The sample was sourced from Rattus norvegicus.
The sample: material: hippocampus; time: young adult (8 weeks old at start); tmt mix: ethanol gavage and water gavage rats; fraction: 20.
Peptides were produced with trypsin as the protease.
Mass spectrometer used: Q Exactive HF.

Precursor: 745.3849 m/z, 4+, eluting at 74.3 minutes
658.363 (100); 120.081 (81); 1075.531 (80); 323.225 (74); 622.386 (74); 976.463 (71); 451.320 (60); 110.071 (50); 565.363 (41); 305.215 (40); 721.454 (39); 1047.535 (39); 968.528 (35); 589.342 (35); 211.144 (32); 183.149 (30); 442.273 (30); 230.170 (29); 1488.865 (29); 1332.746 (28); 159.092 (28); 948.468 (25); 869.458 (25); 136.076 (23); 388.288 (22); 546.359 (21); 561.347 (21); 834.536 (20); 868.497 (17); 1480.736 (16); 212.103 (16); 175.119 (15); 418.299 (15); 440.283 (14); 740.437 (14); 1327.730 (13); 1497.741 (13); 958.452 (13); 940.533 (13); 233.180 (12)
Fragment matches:
immonium H	110.07
immonium F	120.08
immonium W	159.09
whole tag	305.22
y1	451.32
y3	565.36
b4	740.44
b5	868.50
b11-H2O	1480.74
Likeliest peptide: (+304.21)-AQHVQVEEGSEPDGFWEALGGK(+304.21) (prob. 60%)
Precursor neutral mass: 2977.510 Da